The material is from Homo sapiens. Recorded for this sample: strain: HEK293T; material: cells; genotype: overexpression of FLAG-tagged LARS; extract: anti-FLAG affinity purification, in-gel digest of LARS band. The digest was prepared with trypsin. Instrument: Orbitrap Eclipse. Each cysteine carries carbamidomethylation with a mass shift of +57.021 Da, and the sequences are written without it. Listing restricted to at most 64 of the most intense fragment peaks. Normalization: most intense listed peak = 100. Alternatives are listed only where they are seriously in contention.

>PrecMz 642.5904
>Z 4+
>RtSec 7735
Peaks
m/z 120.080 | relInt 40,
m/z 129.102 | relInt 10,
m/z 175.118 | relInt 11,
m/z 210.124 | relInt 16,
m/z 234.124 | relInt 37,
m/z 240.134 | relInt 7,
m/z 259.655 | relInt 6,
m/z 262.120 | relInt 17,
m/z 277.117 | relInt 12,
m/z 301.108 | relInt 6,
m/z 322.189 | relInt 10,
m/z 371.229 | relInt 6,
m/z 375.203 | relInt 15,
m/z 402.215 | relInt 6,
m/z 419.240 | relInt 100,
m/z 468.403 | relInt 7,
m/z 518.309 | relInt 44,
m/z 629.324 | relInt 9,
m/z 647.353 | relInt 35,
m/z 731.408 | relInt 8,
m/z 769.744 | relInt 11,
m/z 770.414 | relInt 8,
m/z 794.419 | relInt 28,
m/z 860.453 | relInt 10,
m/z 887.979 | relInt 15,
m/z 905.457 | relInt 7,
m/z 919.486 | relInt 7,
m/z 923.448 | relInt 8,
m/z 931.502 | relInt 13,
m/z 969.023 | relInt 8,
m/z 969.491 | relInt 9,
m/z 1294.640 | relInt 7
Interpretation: NFIEKVEALTKEELEFEVPFR
Confidence: 99%
Modified residues: none
Calculated mass: 2566.3319 Da
Precursor mass error: +0.2 ppm
Explained intensity: 82%
Taxon: Homo sapiens
Precursor neutral mass: 2566.332 Da
Ion assignments: y1 +R 175.118; y2 +F 322.189; y3 +P 419.240; y3^2 210.124; y4 +V 518.309; y4^2 259.655; y5 +E 647.353; y6 +F 794.419; y7 +E 923.448; y10 +EEL 1294.640; b2 +NF 262.120; b3 +I 375.203; b6 +EKV 731.408; b7 +E 860.453; b8 +A 931.502; y3-NH3 402.215; y7-H2O 905.457; a2 234.124; internal-EF 277.117; internal-IEK 371.229; immonium F 120.080